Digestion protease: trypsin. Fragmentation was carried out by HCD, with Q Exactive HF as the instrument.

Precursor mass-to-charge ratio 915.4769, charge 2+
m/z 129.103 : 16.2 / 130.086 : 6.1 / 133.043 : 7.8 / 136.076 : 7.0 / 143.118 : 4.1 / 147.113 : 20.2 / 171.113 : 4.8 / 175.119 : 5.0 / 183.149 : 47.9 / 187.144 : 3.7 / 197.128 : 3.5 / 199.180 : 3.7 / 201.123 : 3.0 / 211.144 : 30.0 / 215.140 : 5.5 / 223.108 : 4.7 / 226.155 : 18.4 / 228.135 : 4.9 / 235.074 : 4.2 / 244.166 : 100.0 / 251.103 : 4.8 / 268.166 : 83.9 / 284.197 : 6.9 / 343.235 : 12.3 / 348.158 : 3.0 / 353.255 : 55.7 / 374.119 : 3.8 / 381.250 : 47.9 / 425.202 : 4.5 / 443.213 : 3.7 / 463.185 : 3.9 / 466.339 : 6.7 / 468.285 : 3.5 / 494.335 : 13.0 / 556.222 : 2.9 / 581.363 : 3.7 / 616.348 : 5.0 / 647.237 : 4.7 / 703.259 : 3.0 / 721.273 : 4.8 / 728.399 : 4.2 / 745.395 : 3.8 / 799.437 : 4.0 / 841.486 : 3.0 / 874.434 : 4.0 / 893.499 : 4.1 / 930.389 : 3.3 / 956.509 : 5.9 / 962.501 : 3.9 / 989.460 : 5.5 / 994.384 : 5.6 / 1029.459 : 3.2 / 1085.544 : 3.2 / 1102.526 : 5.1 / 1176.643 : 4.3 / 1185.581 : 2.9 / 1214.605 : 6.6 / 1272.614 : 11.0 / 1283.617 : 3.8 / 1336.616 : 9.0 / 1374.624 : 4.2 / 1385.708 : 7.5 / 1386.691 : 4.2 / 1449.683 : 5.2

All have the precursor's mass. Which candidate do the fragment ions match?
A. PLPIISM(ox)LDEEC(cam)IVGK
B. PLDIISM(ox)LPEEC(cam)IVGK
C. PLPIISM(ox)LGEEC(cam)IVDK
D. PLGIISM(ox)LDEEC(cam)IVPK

Option D.

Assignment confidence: 0.99
Fragment annotation:
| m/z | ion |
|---|---|
| 129.10 | y(1)-H2O |
| 130.09 | y(1)-NH3 |
| 133.04 | imm C(cam) |
| 143.12 | int. LG-CO |
| 147.11 | y(1) |
| 171.11 | int. LG |
| 183.15 | a(2) |
| 197.13 | int. VP |
| 201.12 | int. IS |
| 211.14 | b(2) |
| 226.16 | y(2)-H2O |
| 235.07 | int. SM(ox) |
| 244.17 | y(2) |
| 268.17 | b(3) |
| 284.20 | int. LGI |
| 343.24 | y(3) |
| 348.16 | int. ISM(ox) |
| 353.26 | a(4) |
| 374.12 | int. DEE |
| 381.25 | b(4) |
| 463.19 | int. SM(ox)LD |
| 466.34 | a(5) |
| 494.34 | b(5) |
| 581.36 | b(6) |
| 616.35 | y(5) |
| 728.40 | b(7) |
| 745.40 | y(6) |
| 841.49 | b(8) |
| 874.43 | y(7) |
| 956.51 | b(9) |
| 989.46 | y(8) |
| 1085.54 | b(10) |
| 1185.58 | y(10)-CH4SO |
| 1214.61 | b(11) |
| 1272.61 | y(11)-CH4SO |
| 1336.62 | y(11) |
| 1374.62 | b(12) |
| 1449.68 | y(12) |